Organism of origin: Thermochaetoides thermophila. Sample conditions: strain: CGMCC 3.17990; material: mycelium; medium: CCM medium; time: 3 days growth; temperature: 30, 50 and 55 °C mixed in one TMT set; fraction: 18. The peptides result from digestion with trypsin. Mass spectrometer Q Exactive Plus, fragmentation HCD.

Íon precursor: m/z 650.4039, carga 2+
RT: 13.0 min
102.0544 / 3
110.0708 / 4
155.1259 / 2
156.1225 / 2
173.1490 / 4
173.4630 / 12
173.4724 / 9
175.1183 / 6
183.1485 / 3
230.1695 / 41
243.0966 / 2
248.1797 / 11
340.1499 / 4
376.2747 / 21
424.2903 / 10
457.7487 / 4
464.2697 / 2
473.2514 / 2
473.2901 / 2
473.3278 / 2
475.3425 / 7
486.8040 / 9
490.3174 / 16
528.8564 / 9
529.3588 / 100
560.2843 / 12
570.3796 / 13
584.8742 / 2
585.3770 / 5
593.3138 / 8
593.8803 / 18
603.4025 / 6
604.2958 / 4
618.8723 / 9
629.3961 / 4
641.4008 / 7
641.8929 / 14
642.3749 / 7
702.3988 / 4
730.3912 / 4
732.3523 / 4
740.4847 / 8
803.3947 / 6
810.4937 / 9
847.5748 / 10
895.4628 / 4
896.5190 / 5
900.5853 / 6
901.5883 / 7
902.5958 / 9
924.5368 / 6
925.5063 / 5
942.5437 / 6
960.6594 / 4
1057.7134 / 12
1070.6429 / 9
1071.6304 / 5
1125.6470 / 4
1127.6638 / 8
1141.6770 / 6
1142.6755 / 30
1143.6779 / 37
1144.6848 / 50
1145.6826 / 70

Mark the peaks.
376.27 is y1 +K[TMT6plex], 490.32 is y2 +N, 847.57 is y3 +K[TMT6plex], 960.66 is y4 +I, 1057.71 is y5 +P, 529.36 is y5++, 593.88 is y6++ +E, 243.10 is b2 +[Acetyl]-AE, 340.15 is b3 +P, 810.49 is b5 +IK[TMT6plex], 924.54 is b6 +N, 473.29 is y2-NH3, 584.87 is y6-H2O++, 641.40 is prec-H2O++, 641.89 is prec-NH3++, 102.05 is Imm-E, 230.17 is tag ion

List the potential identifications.
[Acetyl]-AEPIK[TMT6plex]NK[TMT6plex] - 99%
Probable co-eluting peptide: [TMT6plex]-NTDGLPPK[TMT6plex]/2 at m/z 650.39, with 473.33 is y2, 560.28 is b3, 570.38 is y3, 730.39 is b5, 740.48 is y5